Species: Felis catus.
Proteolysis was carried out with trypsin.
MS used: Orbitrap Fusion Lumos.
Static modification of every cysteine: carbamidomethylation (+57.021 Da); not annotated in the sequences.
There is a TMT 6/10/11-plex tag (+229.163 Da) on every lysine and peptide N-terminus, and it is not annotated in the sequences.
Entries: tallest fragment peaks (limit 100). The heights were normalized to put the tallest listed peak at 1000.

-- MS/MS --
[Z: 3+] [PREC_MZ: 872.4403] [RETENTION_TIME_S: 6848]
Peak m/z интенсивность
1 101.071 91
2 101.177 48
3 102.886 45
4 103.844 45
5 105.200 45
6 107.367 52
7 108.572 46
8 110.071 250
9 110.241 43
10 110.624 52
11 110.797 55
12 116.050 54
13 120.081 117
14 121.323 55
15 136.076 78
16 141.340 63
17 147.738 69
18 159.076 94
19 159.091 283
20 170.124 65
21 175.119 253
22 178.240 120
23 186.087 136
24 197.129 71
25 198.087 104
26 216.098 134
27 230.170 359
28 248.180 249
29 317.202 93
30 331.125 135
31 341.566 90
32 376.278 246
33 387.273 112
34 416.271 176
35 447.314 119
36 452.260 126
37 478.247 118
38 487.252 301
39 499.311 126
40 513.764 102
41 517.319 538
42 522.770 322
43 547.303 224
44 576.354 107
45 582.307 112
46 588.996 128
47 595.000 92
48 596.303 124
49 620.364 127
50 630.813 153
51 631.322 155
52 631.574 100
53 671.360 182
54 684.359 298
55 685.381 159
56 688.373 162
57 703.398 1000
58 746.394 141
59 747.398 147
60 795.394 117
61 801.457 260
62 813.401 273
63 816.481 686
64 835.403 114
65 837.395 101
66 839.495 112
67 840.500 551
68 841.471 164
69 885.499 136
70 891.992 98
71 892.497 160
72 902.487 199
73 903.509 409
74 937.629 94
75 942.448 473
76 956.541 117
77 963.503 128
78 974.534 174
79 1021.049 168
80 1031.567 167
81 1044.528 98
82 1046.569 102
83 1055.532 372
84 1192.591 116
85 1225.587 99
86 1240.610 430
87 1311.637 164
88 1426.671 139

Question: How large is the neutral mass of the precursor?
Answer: 2614.299 Da, which is the difference m/z − 1.00728 multiplied by 3.

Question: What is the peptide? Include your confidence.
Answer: {"SVTWISAGSADAGQLEEHCLVR": "99%"}

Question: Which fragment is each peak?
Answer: 175.12 = y1, 387.27 = y3, 547.30 = y4, 684.36 = y5, 813.40 = y6, 942.45 = y7, 1055.53 = y8, 1240.61 = y10, 1311.64 = y11, 1426.67 = y12, 317.20 = b1, 416.27 = b2, 517.32 = b3, 703.40 = b4, 816.48 = b5, 903.51 = b6, 1031.57 = b8, 795.39 = y6-H2O, 499.31 = b3-H2O, 685.38 = b4-H2O, 885.50 = b6-H2O, 956.54 = b7-H2O, 159.08 = internal-SA, 186.09 = internal-GQ, 198.09 = internal-SAG-H2O, 216.10 = internal-SAG, 331.13 = internal-GSAD, 101.07 = Imm-Q, 110.07 = Imm-H, 159.09 = Imm-W, 230.17 = tag ion

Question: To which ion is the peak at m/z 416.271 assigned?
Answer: The peak at m/z 416.271 is the ion b2, which here means the first 2 residues (SV), charge 1+.

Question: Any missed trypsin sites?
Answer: None were missed.

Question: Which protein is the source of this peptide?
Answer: UBC core domain-containing protein (UBE2Q2, A0ABI7YCG4), residues 316 to 337.